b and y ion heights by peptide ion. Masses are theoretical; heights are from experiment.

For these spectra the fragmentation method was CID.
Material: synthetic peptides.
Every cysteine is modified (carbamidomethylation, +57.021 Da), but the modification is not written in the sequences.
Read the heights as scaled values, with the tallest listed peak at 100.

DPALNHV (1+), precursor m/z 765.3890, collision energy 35
255.145 2 y2
369.188 4 y3
482.272 5 y4
511.251 4 b5
553.309 6 y5
648.310 12 b6
650.362 100 y6

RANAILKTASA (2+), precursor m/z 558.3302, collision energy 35
177.087 5 y2
248.124 1 y3
342.188 3 b3
349.172 5 y4
352.221 2 y7^2+
384.248 3 b7^2+
413.226 11 b4
434.772 32 b8^2+
470.290 46 b9^2+
477.267 14 y5
513.806 16 b10^2+
526.310 79 b5
590.351 9 y6
639.394 100 b6
703.435 1 y7
767.489 84 b7
868.536 6 b8
939.573 3 b9
959.552 1 y10

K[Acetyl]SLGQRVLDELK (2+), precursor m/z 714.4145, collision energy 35
258.145 2 b2
260.197 13 y2
371.229 32 b3
389.239 20 y3
462.785 1 b8^2+
500.793 1 y8^2+
504.266 8 y4
520.298 8 b9^2+
529.304 1 y9^2+
556.309 1 b5
584.820 17 b10^2+
585.846 5 y10^2+
617.350 5 y5
629.362 4 y11^2+
641.362 4 b11^2+
811.478 8 b7
872.520 3 y7
924.562 18 b8
1000.579 1 y8
1039.589 100 b9
1057.600 6 y9
1168.632 57 b10
1170.684 5 y10
1257.716 1 y11
1281.716 32 b11

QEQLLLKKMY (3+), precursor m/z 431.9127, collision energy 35
182.081 17 y1
341.701 25 y5^2+
398.243 100 y6^2+
454.786 75 y7^2+
518.815 58 y8^2+
556.828 25 b9^2+
682.396 8 y5

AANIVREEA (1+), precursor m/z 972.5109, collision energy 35
370.208 9 b4
469.277 8 b5
504.241 5 y4
603.310 5 y5
625.378 33 b6
716.394 7 y6
754.421 26 b7
830.437 8 y7
883.463 100 b8
901.474 92 y8

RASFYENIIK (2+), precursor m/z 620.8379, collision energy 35
228.146 1 b2
260.197 18 y2
315.178 1 b3
373.281 4 y3
377.680 2 b6^2+
390.219 1 y6^2+
434.701 13 b7^2+
462.246 6 b4
463.753 2 y7^2+
487.324 28 y4
491.243 17 b8^2+
507.269 2 y8^2+
542.787 5 y9^2+
547.785 2 b9^2+
625.309 14 b5
754.352 34 b6
779.430 3 y6
868.395 70 b7
981.479 100 b8
1013.530 2 y8
1084.567 7 y9
1094.563 68 b9

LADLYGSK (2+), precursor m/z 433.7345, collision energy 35
147.113 2 y1
185.128 24 b2
227.618 2 y4^2+
291.166 7 y3
300.155 7 b3
377.193 3 y7^2+
413.239 4 b4
454.230 12 y4
567.314 7 y5
576.303 4 b5
682.341 100 y6
720.356 2 b7
753.378 20 y7

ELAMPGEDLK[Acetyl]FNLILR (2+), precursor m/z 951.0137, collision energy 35
288.203 2 y2
314.171 3 b3
401.287 3 y3
445.212 3 b4
514.371 2 y4
628.414 7 y5
728.328 1 b7
728.912 100 y12^2+
775.482 11 y6
794.432 24 y13^2+
829.950 5 y14^2+
945.588 3 y7
1058.672 4 y8
1126.545 5 b10
1173.699 7 y9
1273.613 2 b11
1302.742 1 y10
1359.763 3 y11
1456.816 50 y12
1500.740 2 b13
1613.824 3 b14
1726.908 2 b15